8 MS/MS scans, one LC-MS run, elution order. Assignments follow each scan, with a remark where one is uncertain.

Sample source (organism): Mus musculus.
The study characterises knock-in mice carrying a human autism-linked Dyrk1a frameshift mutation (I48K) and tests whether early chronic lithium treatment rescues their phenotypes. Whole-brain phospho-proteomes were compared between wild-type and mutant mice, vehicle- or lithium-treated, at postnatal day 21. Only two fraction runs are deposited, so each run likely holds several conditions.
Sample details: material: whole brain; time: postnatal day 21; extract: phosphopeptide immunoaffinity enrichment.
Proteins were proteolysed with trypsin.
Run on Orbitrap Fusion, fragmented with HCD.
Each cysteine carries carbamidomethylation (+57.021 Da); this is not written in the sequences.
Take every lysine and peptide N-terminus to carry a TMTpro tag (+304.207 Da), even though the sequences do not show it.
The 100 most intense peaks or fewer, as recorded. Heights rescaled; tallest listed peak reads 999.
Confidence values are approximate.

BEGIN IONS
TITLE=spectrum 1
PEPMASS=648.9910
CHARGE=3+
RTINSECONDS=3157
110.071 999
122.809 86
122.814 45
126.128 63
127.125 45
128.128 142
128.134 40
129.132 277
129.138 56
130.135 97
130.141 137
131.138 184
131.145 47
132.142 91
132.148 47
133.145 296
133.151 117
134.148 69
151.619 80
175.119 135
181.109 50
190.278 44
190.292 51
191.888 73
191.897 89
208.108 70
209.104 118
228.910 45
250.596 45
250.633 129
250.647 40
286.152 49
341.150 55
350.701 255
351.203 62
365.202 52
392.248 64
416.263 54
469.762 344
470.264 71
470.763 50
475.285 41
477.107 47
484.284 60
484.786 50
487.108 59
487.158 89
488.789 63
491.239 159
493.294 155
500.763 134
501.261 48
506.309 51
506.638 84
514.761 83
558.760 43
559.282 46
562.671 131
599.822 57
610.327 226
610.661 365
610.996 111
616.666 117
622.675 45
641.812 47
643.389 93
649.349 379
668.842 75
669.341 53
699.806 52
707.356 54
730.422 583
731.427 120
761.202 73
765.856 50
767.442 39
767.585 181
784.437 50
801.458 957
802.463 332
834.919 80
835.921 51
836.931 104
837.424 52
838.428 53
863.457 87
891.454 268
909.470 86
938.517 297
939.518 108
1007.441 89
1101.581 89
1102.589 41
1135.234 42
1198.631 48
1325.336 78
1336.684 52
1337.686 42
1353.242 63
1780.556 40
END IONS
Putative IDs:
1. STSS(ph)PYHASNLLQR (85%)
2. STS(ph)SPYHASNLLQR (15%)
Localization is not certain.
Mods: phosphorylation on S4
Mass error: +4.4 ppm
Explained intensity: 58%
Source protein: Inactive tyrosine-protein kinase PEAK1 (Peak1, Q69Z38)
Location: 874-887
Assigned peaks, taking the likeliest candidate: 175.119 (y1), 416.263 (y3), 643.389 (y5), 730.422 (y6), 801.458 (y7), 938.517 (y8), 469.762 (y8 2+), 1101.581 (y9), 1198.631 (y10), 599.822 (y10 2+), 392.248 (b1), 493.294 (b2), 1007.441 (b6), 286.152 (y2-NH3), 784.437 (y7-NH3), 475.285 (b2-H2O), 909.470 (b6-H3PO4), 559.282 (b8-H3PO4 2+), 699.806 (b10-H2O 2+), 836.931 (b13-H3PO4 2+), 181.109 (int. HA-CO), 209.104 (int. HA), 110.071 (H immonium), 126.128 (reporter ion), 127.125 (reporter ion), 128.128 (reporter ion), 128.134 (reporter ion), 129.132 (reporter ion), 129.138 (reporter ion), 130.135 (reporter ion), 130.141 (reporter ion), 131.138 (reporter ion), 131.145 (reporter ion), 132.142 (reporter ion), 132.148 (reporter ion), 133.145 (reporter ion), 133.151 (reporter ion), 134.148 (reporter ion), 470.264 (y8 2+ isotope), 470.763 (y8 2+ 2nd isotope), 731.427 (y6 isotope), 802.463 (y7 isotope), 939.518 (y8 isotope), 1102.589 (y9 isotope)

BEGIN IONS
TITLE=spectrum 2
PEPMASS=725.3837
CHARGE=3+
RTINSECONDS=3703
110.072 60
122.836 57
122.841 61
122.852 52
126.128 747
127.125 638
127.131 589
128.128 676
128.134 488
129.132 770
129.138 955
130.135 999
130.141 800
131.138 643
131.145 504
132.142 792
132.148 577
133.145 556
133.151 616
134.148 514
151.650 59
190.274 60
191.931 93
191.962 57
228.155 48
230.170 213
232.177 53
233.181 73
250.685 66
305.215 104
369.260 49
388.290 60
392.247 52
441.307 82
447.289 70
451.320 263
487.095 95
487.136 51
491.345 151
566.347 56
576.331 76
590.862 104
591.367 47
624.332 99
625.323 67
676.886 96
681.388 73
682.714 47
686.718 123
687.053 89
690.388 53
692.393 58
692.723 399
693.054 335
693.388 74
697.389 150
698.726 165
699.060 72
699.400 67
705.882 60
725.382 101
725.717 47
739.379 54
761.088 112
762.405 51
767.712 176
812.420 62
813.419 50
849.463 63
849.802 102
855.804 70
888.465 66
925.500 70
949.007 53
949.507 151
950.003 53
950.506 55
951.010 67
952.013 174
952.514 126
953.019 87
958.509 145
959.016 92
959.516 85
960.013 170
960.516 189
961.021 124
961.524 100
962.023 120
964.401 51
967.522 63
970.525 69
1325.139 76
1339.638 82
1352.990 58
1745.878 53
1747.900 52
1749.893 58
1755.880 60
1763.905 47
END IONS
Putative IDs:
1. KSS(ph)EELDMDK (85%)
2. KS(ph)SEELDMDK (15%)
Localization is not certain.
Mods: phosphorylation on S3
Mass error: +6.1 ppm
Explained intensity: 70%
Assigned peaks, taking the likeliest candidate: 451.320 (y1), 566.347 (y2), 697.389 (y3), 812.420 (y4), 925.500 (y5), 369.260 (b1 2+), 625.323 (b5 2+), 739.379 (b7 2+), 1339.638 (y9-H3PO4), 447.289 (b3-H3PO4 2+), 576.331 (b5-H3PO4 2+), 690.388 (b7-H3PO4 2+), 692.723 (precursor-H3PO4 3+), 725.382 (precursor 3+), 305.215 (cleaved tag), 126.128 (reporter ion), 127.125 (reporter ion), 127.131 (reporter ion), 128.128 (reporter ion), 128.134 (reporter ion), 129.132 (reporter ion), 129.138 (reporter ion), 130.135 (reporter ion), 130.141 (reporter ion), 131.138 (reporter ion), 131.145 (reporter ion), 132.142 (reporter ion), 132.148 (reporter ion), 133.145 (reporter ion), 133.151 (reporter ion), 134.148 (reporter ion), 693.054 (precursor-H3PO4 3+ isotope), 693.388 (precursor-H3PO4 3+ 2nd isotope), 725.717 (precursor 3+ isotope), 813.419 (y4 isotope)

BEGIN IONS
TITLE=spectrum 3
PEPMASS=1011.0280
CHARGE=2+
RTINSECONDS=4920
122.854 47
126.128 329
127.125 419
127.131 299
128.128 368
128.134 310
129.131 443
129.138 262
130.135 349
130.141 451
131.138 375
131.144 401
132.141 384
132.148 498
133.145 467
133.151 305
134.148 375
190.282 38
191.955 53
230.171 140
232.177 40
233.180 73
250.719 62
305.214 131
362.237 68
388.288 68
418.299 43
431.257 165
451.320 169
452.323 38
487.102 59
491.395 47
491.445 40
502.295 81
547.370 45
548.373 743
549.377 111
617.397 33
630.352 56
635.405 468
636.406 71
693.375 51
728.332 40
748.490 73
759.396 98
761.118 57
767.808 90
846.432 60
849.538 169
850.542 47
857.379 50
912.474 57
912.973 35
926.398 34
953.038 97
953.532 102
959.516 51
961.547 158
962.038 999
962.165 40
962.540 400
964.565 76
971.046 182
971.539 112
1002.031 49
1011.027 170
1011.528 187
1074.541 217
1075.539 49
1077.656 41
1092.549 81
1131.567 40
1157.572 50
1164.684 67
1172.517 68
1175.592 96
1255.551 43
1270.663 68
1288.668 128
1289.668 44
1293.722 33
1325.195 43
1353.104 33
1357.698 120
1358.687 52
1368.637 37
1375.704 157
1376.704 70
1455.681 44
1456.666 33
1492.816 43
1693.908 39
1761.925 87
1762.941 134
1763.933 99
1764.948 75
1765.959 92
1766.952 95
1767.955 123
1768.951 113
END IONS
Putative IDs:
1. GS(ph)AQESLDTISPK (99%)
Mods: phosphorylation on S2
Mass error: +2.0 ppm
Explained intensity: 79%
Source protein: Microtubule-associated protein 2 (Map2, P20357)
Location: 598-610
Assigned peaks: 451.320 (y1), 548.373 (y2), 635.405 (y3), 748.490 (y4), 849.538 (y5), 964.565 (y6), 1077.656 (y7), 1164.684 (y8), 1293.722 (y9), 1492.816 (y11), 362.237 (b1), 728.332 (b4), 857.379 (b5), 1172.517 (b8), 617.397 (y3-H2O), 431.257 (b2-H3PO4), 502.295 (b3-H3PO4), 630.352 (b4-H3PO4), 759.396 (b5-H3PO4), 846.432 (b6-H3PO4), 926.398 (b6-H2O), 959.516 (b7-H3PO4), 1074.541 (b8-H3PO4), 1175.592 (b9-H3PO4), 1255.551 (b9-H2O), 1288.668 (b10-H3PO4), 1368.637 (b10-H2O), 1375.704 (b11-H3PO4), 1455.681 (b11-H2O), 1456.666 (b11-NH3), 962.038 (precursor-H3PO4 2+), 1002.031 (precursor-H2O 2+), 1011.027 (precursor 2+), 305.214 (cleaved tag), 126.128 (reporter ion), 127.125 (reporter ion), 127.131 (reporter ion), 128.128 (reporter ion), 128.134 (reporter ion), 129.131 (reporter ion), 129.138 (reporter ion), 130.135 (reporter ion), 130.141 (reporter ion), 131.138 (reporter ion), 131.144 (reporter ion), 132.141 (reporter ion), 132.148 (reporter ion), 133.145 (reporter ion), 133.151 (reporter ion), 134.148 (reporter ion), 452.323 (y1 isotope), 549.377 (y2 isotope), 636.406 (y3 isotope), 850.542 (y5 isotope), 962.540 (precursor-H3PO4 2+ isotope), 1011.528 (precursor 2+ isotope), 1075.539 (b8-H3PO4 isotope), 1289.668 (b10-H3PO4 isotope), 1376.704 (b11-H3PO4 isotope)

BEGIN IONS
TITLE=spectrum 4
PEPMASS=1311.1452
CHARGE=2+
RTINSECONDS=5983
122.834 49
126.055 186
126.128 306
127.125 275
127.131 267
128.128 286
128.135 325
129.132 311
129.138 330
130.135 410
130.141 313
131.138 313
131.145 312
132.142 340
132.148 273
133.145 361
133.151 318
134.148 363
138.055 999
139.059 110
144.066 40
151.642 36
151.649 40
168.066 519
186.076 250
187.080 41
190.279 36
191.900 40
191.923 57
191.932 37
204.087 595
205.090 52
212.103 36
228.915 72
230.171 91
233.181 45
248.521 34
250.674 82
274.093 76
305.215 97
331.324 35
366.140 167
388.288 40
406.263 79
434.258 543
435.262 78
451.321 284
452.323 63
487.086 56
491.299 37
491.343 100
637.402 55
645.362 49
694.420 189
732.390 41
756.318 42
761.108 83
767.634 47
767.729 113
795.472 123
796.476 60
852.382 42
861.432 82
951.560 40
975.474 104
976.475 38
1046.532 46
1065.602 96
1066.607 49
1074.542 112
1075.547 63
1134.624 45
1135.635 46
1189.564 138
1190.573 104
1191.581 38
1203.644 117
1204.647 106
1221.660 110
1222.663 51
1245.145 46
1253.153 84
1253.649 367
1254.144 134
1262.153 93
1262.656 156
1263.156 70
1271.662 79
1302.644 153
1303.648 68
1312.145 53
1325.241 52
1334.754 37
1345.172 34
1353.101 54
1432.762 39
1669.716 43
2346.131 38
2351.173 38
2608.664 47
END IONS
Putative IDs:
1. EPNSENVDISS(ph)GGGVTGWK (95%)
2. EPNSENVDIS(ph)SGGGVTGWK (5%)
Localization is not certain.
Mods: phosphorylation on S11
Mass error: +3.5 ppm
Explained intensity: 60%
Source protein: Ras-related protein Rab-10 (Rab10, P61027)
Location: 178-196
Assigned peaks, taking the likeliest candidate: 451.321 (y1), 637.402 (y2), 694.420 (y3), 795.472 (y4), 951.560 (y6), 1065.602 (y8), 434.258 (b1), 645.362 (b3), 732.390 (b4), 861.432 (b5), 975.474 (b6), 1074.542 (b7), 1189.564 (b8), 1302.644 (b9), 1134.624 (y9-H3PO4), 1221.660 (y10-H3PO4), 1334.754 (y11-H3PO4), 406.263 (a1), 1262.153 (precursor-H3PO4 2+), 305.215 (cleaved tag), 126.128 (reporter ion), 127.125 (reporter ion), 127.131 (reporter ion), 128.128 (reporter ion), 128.135 (reporter ion), 129.132 (reporter ion), 129.138 (reporter ion), 130.135 (reporter ion), 130.141 (reporter ion), 131.138 (reporter ion), 131.145 (reporter ion), 132.142 (reporter ion), 132.148 (reporter ion), 133.145 (reporter ion), 133.151 (reporter ion), 134.148 (reporter ion), 435.262 (b1 isotope), 452.323 (y1 isotope), 796.476 (y4 isotope), 976.475 (b6 isotope), 1066.607 (y8 isotope), 1075.547 (b7 isotope), 1135.635 (y9-H3PO4 isotope), 1190.573 (b8 isotope), 1191.581 (b8 2nd isotope), 1222.663 (y10-H3PO4 isotope), 1262.656 (precursor-H3PO4 2+ isotope), 1263.156 (precursor-H3PO4 2+ 2nd isotope), 1303.648 (b9 isotope)

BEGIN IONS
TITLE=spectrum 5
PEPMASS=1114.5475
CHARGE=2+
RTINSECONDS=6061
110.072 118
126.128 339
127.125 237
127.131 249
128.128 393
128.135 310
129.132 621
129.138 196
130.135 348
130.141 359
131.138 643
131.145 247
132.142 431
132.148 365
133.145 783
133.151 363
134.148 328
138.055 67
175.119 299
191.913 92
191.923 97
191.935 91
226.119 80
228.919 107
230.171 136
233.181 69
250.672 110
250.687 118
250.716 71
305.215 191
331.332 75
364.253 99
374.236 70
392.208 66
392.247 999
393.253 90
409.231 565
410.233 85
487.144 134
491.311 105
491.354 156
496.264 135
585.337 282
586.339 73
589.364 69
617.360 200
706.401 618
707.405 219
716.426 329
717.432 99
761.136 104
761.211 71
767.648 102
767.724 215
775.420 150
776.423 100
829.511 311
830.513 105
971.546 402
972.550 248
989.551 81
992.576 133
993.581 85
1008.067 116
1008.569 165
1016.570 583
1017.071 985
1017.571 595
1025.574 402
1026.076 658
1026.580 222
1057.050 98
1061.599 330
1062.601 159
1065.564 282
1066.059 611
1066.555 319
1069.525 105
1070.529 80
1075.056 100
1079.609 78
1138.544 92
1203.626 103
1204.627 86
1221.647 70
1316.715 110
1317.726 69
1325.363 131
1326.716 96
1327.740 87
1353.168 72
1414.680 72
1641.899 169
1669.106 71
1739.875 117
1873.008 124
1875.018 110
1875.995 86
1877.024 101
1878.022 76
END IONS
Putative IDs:
1. SPQVLYS(ph)PVS(ph)PLSPHR (99%)
Mods: phosphorylation on S7 and phosphorylation on S10
Mass error: +1.8 ppm
Explained intensity: 63%
Source protein: Protein bassoon (Bsn, O88737)
Location: 2799-2814
Assigned peaks: 175.119 (y1), 409.231 (y3), 496.264 (y4), 706.401 (y6), 1069.525 (y9), 392.247 (b1), 617.360 (b3), 716.426 (b4), 829.511 (b5), 992.576 (b6), 392.208 (y3-NH3), 775.420 (y7-H3PO4), 971.546 (y9-H3PO4), 1138.544 (y10-H3PO4), 1414.680 (y12-H3PO4), 1061.599 (b7-H3PO4), 364.253 (a1), 589.364 (a3), 1065.564 (precursor-H3PO4 2+), 110.072 (H immonium), 305.215 (cleaved tag), 126.128 (reporter ion), 127.125 (reporter ion), 127.131 (reporter ion), 128.128 (reporter ion), 128.135 (reporter ion), 129.132 (reporter ion), 129.138 (reporter ion), 130.135 (reporter ion), 130.141 (reporter ion), 131.138 (reporter ion), 131.145 (reporter ion), 132.142 (reporter ion), 132.148 (reporter ion), 133.145 (reporter ion), 133.151 (reporter ion), 134.148 (reporter ion), 393.253 (b1 isotope), 410.233 (y3 isotope), 707.405 (y6 isotope), 717.432 (b4 isotope), 776.423 (y7-H3PO4 isotope), 830.513 (b5 isotope), 972.550 (y9-H3PO4 isotope), 993.581 (b6 isotope), 1062.601 (b7-H3PO4 isotope), 1066.059 (precursor-H3PO4 2+ isotope), 1066.555 (precursor-H3PO4 2+ 2nd isotope), 1070.529 (y9 isotope)

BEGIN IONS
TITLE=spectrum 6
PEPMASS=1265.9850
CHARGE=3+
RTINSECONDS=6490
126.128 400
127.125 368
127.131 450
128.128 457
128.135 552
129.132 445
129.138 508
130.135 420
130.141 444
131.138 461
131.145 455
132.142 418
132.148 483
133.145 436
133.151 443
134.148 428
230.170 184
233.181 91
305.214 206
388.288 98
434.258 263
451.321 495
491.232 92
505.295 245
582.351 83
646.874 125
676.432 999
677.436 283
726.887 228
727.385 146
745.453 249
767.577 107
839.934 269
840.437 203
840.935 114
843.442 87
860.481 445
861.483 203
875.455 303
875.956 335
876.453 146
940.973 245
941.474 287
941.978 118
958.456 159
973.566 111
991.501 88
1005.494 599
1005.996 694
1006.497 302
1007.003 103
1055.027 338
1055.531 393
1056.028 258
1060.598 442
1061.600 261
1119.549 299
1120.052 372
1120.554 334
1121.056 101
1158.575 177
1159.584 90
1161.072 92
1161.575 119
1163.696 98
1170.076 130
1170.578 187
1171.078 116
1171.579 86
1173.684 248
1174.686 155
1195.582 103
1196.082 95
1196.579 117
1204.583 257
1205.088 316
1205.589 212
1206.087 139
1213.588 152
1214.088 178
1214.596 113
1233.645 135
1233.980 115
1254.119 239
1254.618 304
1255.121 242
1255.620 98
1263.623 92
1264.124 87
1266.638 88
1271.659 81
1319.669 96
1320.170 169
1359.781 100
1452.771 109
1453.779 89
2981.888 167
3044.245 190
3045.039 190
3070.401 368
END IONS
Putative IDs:
1. EAPKEECPEAMEVETSVISIDS(ph)PQK (90%)
Mods: phosphorylation on S22
Mass error: +13.5 ppm
Explained intensity: 90%
Assigned peaks: 451.321 (y1), 676.432 (y3), 958.456 (y5), 1158.575 (y7), 1271.659 (y8), 434.258 (b1), 505.295 (b2), 1163.696 (b5), 582.351 (b5 2+), 646.874 (b6 2+), 1452.771 (b7), 726.887 (b7 2+), 839.934 (b9 2+), 875.455 (b10 2+), 940.973 (b11 2+), 1005.494 (b12 2+), 1055.027 (b13 2+), 1119.549 (b14 2+), 1170.076 (b15 2+), 1213.588 (b16 2+), 1319.669 (b18 2+), 745.453 (y4-H3PO4), 860.481 (y5-H3PO4), 973.566 (y6-H3PO4), 1060.598 (y7-H3PO4), 1173.684 (y8-H3PO4), 1359.781 (y10-H3PO4), 1161.072 (b15-H2O 2+), 1204.583 (b16-H2O 2+), 1254.119 (b17-H2O 2+), 305.214 (cleaved tag), 126.128 (reporter ion), 127.125 (reporter ion), 127.131 (reporter ion), 128.128 (reporter ion), 128.135 (reporter ion), 129.132 (reporter ion), 129.138 (reporter ion), 130.135 (reporter ion), 130.141 (reporter ion), 131.138 (reporter ion), 131.145 (reporter ion), 132.142 (reporter ion), 132.148 (reporter ion), 133.145 (reporter ion), 133.151 (reporter ion), 134.148 (reporter ion), 677.436 (y3 isotope), 727.385 (b7 2+ isotope), 840.437 (b9 2+ isotope), 840.935 (b9 2+ 2nd isotope), 861.483 (y5-H3PO4 isotope), 875.956 (b10 2+ isotope), 876.453 (b10 2+ 2nd isotope), 941.474 (b11 2+ isotope), 941.978 (b11 2+ 2nd isotope), 1005.996 (b12 2+ isotope), 1006.497 (b12 2+ 2nd isotope), 1007.003 (b12 2+ 3rd isotope), 1055.531 (b13 2+ isotope), 1056.028 (b13 2+ 2nd isotope), 1061.600 (y7-H3PO4 isotope), 1120.052 (b14 2+ isotope), 1120.554 (b14 2+ 2nd isotope), 1121.056 (b14 2+ 3rd isotope), 1159.584 (y7 isotope), 1161.575 (b15-H2O 2+ isotope), 1170.578 (b15 2+ isotope), 1171.078 (b15 2+ 2nd isotope), 1171.579 (b15 2+ 3rd isotope), 1174.686 (y8-H3PO4 isotope), 1205.088 (b16-H2O 2+ isotope), 1205.589 (b16-H2O 2+ 2nd isotope), 1206.087 (b16-H2O 2+ 3rd isotope), 1214.088 (b16 2+ isotope), 1214.596 (b16 2+ 2nd isotope), 1254.618 (b17-H2O 2+ isotope), 1255.121 (b17-H2O 2+ 2nd isotope), 1255.620 (b17-H2O 2+ 3rd isotope), 1320.170 (b18 2+ isotope), 1453.779 (b7 isotope)

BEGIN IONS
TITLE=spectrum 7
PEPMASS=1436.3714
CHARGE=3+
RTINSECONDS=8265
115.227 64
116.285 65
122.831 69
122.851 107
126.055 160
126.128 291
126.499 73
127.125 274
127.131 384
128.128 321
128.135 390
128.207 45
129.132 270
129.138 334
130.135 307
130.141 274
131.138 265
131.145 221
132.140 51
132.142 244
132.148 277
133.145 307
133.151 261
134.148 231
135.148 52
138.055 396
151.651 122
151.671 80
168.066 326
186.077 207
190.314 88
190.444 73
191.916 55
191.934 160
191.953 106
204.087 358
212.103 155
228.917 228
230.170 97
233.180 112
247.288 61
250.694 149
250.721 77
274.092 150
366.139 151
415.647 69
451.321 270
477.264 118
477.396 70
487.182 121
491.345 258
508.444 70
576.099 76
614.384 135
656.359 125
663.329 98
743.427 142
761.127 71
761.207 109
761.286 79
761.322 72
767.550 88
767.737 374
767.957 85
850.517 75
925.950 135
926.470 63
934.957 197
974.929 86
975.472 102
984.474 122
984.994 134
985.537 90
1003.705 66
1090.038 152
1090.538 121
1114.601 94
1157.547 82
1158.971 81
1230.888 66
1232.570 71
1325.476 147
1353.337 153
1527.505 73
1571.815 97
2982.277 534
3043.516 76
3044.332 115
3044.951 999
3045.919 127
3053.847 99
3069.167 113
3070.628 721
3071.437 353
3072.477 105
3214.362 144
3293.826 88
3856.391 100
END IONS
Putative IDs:
1. GDADTKDES(ph)EETVPNPFSQLTDQELEEYK (50%)
2. GDADTKDESEET(ph)VPNPFSQLTDQELEEYK (35%)
Localization is not certain.
Source protein: Beta-adducin (Add2, Q9QYB8)
Location: 541-569
Assigned peaks, taking the likeliest candidate: 451.321 (y1), 614.384 (y2), 743.427 (y3), 1114.601 (y6), 1571.815 (y10), 477.264 (b2), 663.329 (b4), 656.359 (b7 2+), 934.957 (b12-H3PO4 2+), 1090.038 (b15-H3PO4 2+), 126.128 (reporter ion), 127.125 (reporter ion), 127.131 (reporter ion), 128.128 (reporter ion), 128.135 (reporter ion), 129.132 (reporter ion), 129.138 (reporter ion), 130.135 (reporter ion), 130.141 (reporter ion), 131.138 (reporter ion), 131.145 (reporter ion), 132.140 (reporter ion), 132.142 (reporter ion), 132.148 (reporter ion), 133.145 (reporter ion), 133.151 (reporter ion), 134.148 (reporter ion), 135.148 (reporter ion), 1090.538 (b15-H3PO4 2+ isotope)

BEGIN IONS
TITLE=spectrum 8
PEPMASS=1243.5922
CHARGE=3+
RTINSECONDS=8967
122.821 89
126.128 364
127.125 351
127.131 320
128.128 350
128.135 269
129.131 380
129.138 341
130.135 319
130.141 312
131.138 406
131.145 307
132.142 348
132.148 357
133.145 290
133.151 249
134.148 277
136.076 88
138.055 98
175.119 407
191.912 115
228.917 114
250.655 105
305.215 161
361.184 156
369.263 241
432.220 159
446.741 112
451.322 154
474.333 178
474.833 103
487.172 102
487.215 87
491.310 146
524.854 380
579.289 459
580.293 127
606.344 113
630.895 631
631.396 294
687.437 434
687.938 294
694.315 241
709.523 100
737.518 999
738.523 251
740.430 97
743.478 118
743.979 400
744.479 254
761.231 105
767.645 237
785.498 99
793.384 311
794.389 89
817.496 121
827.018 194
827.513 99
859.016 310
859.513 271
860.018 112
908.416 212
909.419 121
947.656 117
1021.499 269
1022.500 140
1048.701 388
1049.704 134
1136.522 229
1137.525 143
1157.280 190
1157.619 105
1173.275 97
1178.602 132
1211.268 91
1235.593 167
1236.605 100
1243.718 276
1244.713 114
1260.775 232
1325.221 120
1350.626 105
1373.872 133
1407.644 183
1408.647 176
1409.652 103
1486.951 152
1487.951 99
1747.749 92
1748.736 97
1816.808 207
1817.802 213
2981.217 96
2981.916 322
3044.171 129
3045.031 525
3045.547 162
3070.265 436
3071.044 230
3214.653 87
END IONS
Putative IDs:
1. KPITPDLLM(ox)T(ph)PS(ph)DQGDVDLDVDFAADR (99%)
Mods: oxidation on M9, phosphorylation on T10 and phosphorylation on S12
Mass error: -1.1 ppm
Explained intensity: 75%
Source protein: Sodium-dependent proline transporter (Slc6a7, Q6PGE7)
Location: 11-37
Assigned peaks: 175.119 (y1), 361.184 (y3), 432.220 (y4), 579.289 (y5), 694.315 (y6), 793.384 (y7), 908.416 (y8), 1021.499 (y9), 1136.522 (y10), 1235.593 (y11), 1350.626 (y12), 1407.644 (y13), 737.518 (b1), 369.263 (b1 2+), 947.656 (b3), 474.333 (b3 2+), 1048.701 (b4), 524.854 (b4 2+), 1260.775 (b6), 630.895 (b6 2+), 1373.872 (b7), 687.437 (b7 2+), 1486.951 (b8), 743.979 (b8 2+), 817.496 (b9 2+), 1816.808 (y17-H3PO4), 859.016 (b10-H3PO4 2+), 709.523 (a1), 305.215 (cleaved tag), 126.128 (reporter ion), 127.125 (reporter ion), 127.131 (reporter ion), 128.128 (reporter ion), 128.135 (reporter ion), 129.131 (reporter ion), 129.138 (reporter ion), 130.135 (reporter ion), 130.141 (reporter ion), 131.138 (reporter ion), 131.145 (reporter ion), 132.142 (reporter ion), 132.148 (reporter ion), 133.145 (reporter ion), 133.151 (reporter ion), 134.148 (reporter ion), 474.833 (b3 2+ isotope), 580.293 (y5 isotope), 631.396 (b6 2+ isotope), 687.938 (b7 2+ isotope), 738.523 (b1 isotope), 744.479 (b8 2+ isotope), 794.389 (y7 isotope), 859.513 (b10-H3PO4 2+ isotope), 860.018 (b10-H3PO4 2+ 2nd isotope), 909.419 (y8 isotope), 1022.500 (y9 isotope), 1049.704 (b4 isotope), 1137.525 (y10 isotope), 1236.605 (y11 isotope), 1408.647 (y13 isotope), 1409.652 (y13 2nd isotope), 1487.951 (b8 isotope), 1817.802 (y17-H3PO4 isotope)